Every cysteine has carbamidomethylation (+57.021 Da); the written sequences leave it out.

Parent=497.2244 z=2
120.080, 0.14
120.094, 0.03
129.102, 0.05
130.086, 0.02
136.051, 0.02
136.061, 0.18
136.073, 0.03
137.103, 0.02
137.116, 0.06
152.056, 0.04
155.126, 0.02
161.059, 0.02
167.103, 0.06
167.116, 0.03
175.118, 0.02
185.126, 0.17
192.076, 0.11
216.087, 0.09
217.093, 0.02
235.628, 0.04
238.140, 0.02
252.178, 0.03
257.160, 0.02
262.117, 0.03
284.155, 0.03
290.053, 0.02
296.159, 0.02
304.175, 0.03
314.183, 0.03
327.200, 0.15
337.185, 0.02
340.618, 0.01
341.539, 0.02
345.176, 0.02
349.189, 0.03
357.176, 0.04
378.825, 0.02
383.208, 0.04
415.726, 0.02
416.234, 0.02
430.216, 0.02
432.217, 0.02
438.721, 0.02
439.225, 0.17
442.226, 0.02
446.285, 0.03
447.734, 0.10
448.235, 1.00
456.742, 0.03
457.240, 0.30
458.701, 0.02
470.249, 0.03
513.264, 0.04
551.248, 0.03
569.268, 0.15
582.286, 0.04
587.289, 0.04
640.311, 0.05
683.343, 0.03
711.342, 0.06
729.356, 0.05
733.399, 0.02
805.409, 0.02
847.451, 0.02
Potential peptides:
1) R(+10.01)FS(+79.97)ADAAR(+10.01) (0.99)
Monoisotopic mass: 992.4344 Da
Precursor mass error: -0.1 ppm
Explained intensity: 48%
Bonds covered: 5 of 7
Protein match: Probable ATP-dependent RNA helicase DDX52 (DDX52, Q9Y2R4)
Location: 20-27
Taxon: Homo sapiens
Neutral mass: 992.434 Da
What each peak is:
120.080, 0.14 [F immonium]
120.094, 0.03 [?]
129.102, 0.05 [?]
130.086, 0.02 [?]
136.051, 0.02 [?]
136.061, 0.18 [?]
136.073, 0.03 [?]
137.103, 0.02 [?]
137.116, 0.06 [?]
152.056, 0.04 [?]
155.126, 0.02 [?]
161.059, 0.02 [?]
167.103, 0.06 [?]
167.116, 0.03 [y1-H2O]
175.118, 0.02 [?]
185.126, 0.17 [y1]
192.076, 0.11 [?]
216.087, 0.09 [?]
217.093, 0.02 [?]
235.628, 0.04 [?]
238.140, 0.02 [?]
252.178, 0.03 [?]
257.160, 0.02 [?]
262.117, 0.03 [?]
284.155, 0.03 [?]
290.053, 0.02 [?]
296.159, 0.02 [?]
304.175, 0.03 [?]
314.183, 0.03 [b2]
327.200, 0.15 [y3]
337.185, 0.02 [?]
340.618, 0.01 [?]
341.539, 0.02 [?]
345.176, 0.02 [?]
349.189, 0.03 [?]
357.176, 0.04 [?]
378.825, 0.02 [?]
383.208, 0.04 [b3-H3PO4]
415.726, 0.02 [?]
416.234, 0.02 [?]
430.216, 0.02 [?]
432.217, 0.02 [?]
438.721, 0.02 [?]
439.225, 0.17 [?]
442.226, 0.02 [y4]
446.285, 0.03 [?]
447.734, 0.10 [?]
448.235, 1.00 [p-H3PO4^2+]
456.742, 0.03 [?]
457.240, 0.30 [?]
458.701, 0.02 [?]
470.249, 0.03 [?]
513.264, 0.04 [y5]
551.248, 0.03 [?]
569.268, 0.15 [b5-H3PO4]
582.286, 0.04 [y6-H3PO4]
587.289, 0.04 [?]
640.311, 0.05 [b6-H3PO4]
683.343, 0.03 [?]
711.342, 0.06 [b7-H3PO4]
729.356, 0.05 [y7-H3PO4]
733.399, 0.02 [?]
805.409, 0.02 [?]
847.451, 0.02 [?]

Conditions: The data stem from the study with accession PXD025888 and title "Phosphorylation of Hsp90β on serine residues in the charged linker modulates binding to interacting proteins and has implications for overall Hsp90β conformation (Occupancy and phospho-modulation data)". Organism: Homo sapiens. Analysis was carried out on Orbitrap Fusion.